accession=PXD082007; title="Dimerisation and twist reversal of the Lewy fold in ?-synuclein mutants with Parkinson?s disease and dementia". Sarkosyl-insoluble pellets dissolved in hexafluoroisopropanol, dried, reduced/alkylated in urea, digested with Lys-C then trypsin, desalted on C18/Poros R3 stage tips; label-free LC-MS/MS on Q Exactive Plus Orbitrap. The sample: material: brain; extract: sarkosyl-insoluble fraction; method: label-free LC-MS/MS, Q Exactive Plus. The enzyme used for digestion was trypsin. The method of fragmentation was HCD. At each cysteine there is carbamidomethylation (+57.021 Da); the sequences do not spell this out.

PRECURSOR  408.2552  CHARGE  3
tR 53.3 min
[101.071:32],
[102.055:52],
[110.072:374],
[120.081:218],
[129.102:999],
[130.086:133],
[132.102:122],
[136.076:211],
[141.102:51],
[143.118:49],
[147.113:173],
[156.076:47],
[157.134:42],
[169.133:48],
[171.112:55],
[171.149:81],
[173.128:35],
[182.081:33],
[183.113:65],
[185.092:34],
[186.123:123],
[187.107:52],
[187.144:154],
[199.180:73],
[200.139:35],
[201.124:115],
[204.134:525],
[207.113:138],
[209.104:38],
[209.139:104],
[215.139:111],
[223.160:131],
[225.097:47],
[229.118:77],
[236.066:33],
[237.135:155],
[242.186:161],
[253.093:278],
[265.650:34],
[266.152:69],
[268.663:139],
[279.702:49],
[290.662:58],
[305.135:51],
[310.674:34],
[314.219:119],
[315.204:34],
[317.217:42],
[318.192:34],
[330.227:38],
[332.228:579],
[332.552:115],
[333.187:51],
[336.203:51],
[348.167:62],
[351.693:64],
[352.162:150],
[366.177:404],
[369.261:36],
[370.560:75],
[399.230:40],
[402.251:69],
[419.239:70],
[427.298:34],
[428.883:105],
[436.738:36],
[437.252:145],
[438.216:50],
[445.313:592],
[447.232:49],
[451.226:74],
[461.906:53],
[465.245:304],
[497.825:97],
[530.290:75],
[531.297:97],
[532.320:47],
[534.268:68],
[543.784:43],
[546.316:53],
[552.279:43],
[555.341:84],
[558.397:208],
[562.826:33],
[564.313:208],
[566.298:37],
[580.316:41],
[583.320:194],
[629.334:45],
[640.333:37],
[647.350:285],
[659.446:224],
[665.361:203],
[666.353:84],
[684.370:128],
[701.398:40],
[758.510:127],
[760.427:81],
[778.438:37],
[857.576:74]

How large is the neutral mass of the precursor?
1221.744 Da = 3 × (m/z − 1.00728).

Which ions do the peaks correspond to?
110.072 is immonium H, 129.102 is y1-H2O, 130.086 is y1-NH3, 147.113 is y1, 186.123 is y2-H2O, 187.107 is y2-NH3, 187.144 is internal-TI-CO, 201.124 is a2, 204.134 is y2, 209.139 is internal-HV-CO, 215.139 is internal-TI, 223.160 is y4++, 225.097 is internal-DH-CO, 229.118 is b2, 237.135 is internal-HV, 242.186 is internal-IK, 253.093 is internal-DH, 279.702 is y5++, 314.219 is y3-H2O, 315.204 is y3-NH3, 330.227 is y6++, 332.228 is y3, 333.187 is b6++, 336.203 is internal-HVV, 348.167 is b3-H2O, 352.162 is internal-DHV, 366.177 is b3, 370.560 is y10+++, 402.251 is precursor-H2O+++, 437.252 is a4, 445.313 is y4, 447.232 is b4-H2O, 451.226 is internal-DHVV, 465.245 is b4, 497.825 is y9++, 555.341 is y10++, 558.397 is y5, 564.313 is b5, 647.350 is b6-H2O, 659.446 is y6, 665.361 is b6, 758.510 is y7, 760.427 is b7-H2O, 778.438 is b7, 857.576 is y8

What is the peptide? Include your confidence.
LDHVVTIIKGK
Estimated probability: 99%
Could also be: -